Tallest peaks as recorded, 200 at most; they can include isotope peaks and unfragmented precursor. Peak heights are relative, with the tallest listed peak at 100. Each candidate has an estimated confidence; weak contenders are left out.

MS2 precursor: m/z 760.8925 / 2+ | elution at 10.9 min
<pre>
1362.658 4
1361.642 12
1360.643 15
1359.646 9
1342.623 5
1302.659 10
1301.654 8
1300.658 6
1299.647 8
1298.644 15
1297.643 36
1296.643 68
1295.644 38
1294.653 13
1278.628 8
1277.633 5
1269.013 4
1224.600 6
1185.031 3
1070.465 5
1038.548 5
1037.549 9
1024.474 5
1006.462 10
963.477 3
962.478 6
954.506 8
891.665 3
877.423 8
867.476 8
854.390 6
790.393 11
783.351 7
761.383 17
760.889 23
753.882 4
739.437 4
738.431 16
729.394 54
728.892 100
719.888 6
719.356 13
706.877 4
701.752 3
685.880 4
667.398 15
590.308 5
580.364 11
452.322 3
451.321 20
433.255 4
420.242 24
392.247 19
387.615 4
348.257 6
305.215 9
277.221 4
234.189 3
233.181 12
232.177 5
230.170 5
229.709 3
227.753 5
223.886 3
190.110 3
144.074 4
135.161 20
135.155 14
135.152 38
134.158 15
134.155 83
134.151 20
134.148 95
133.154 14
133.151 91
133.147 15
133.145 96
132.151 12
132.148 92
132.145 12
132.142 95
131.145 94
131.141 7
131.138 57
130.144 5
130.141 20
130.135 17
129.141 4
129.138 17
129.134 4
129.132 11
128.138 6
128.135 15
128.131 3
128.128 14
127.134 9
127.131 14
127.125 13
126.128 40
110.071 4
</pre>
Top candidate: [TMTpro]-DM[Oxidation]SEASEK[TMTpro] 0.99
PTMs: a TMTpro tag on the N-terminus, oxidation on M2 and a TMTpro tag on K8 | Monoisotopic mass: 1519.7685 Da | Explained intensity: 79% | Backbone bonds with an ion: 7 of 7 | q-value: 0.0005 | From protein: A-kinase anchor protein 12 (AKAP12, Q02952) | Position in protein: 1633-1640 | Precursor neutral mass: 1519.770 Da | Order not shown by the fragments: none
Fragment assignments:
reporter: 126.128
reporter: 127.125
reporter: 127.131
reporter: 127.134
reporter: 128.128
reporter: 128.131
reporter: 128.135
reporter: 128.138
reporter: 129.132
reporter: 129.134
reporter: 129.138
reporter: 129.141
reporter: 130.135
reporter: 130.141
reporter: 130.144
reporter: 131.138
reporter: 131.141
reporter: 131.145
reporter: 132.142
reporter: 132.145
reporter: 132.148
reporter: 132.151
reporter: 133.145
reporter: 133.147
reporter: 133.151
reporter: 133.154
reporter: 134.148
reporter: 134.151
reporter: 134.155
reporter: 134.158
reporter: 135.152
reporter: 135.155
reporter: 135.161
cleaved tag: 305.215
a1: 392.247
b1: 420.242
y1: 451.321
y1 isotope: 452.322
y2: 580.364
b3-CH4SO: 590.308
y3: 667.398
b4-CH4SO: 719.356
p-CH4SO++: 728.892
p-CH4SO++ isotope: 729.394
y4: 738.431
y4 isotope: 739.437
p++: 760.889
b4: 783.351
b5-CH4SO: 790.393
b5: 854.390
y5: 867.476
b6-CH4SO: 877.423
y6: 954.506
b7-CH4SO: 1006.462
y7-CH4SO: 1037.549
y7-CH4SO isotope: 1038.548
b7: 1070.465

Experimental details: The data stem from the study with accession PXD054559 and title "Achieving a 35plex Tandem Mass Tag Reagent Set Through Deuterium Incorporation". The sample under study is from Homo sapiens. Experimental condition: material: cells. Protease used: trypsin. Fragmentation was carried out by HCD.